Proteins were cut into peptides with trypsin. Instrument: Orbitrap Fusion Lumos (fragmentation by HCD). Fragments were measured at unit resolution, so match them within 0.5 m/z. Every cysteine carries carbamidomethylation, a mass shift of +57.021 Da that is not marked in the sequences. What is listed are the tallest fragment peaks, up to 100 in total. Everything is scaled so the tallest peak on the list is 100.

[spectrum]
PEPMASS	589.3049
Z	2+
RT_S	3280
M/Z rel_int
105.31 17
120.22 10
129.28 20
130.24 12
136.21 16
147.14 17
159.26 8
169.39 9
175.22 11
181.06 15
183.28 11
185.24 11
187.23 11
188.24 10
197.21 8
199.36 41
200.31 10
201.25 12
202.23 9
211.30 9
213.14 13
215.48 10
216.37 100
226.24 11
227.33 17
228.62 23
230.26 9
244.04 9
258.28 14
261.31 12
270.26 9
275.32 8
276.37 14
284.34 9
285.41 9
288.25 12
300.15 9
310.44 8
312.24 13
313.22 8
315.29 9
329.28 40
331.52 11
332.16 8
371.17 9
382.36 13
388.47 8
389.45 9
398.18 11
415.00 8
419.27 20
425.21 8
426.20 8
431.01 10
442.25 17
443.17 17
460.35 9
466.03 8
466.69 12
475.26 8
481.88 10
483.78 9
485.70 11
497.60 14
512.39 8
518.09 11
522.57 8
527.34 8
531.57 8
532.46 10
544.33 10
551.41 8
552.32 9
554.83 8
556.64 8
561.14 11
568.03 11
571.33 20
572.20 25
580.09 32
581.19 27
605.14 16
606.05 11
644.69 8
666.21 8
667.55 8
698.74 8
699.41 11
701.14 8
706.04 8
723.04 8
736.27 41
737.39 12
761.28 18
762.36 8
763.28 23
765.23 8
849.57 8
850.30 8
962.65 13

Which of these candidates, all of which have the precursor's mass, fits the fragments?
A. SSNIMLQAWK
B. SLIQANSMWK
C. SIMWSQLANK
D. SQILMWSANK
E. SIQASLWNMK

Option D. Matching the b and y ions to the spectrum gives 4 for A, 5 for B, 6 for C, 13 for D and 6 for E.

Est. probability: 99%
Peak labels:
y1	147.14
y2	261.31
y3	332.16
y4	419.27
y6	736.27
y7	849.57
y8	962.65
b2	216.37
b3	329.28
b4	442.25
b3-NH3	312.24
b4-NH3 or y7++	425.21
p-H2O++	580.09
imm W	159.26
y6 isotope	737.39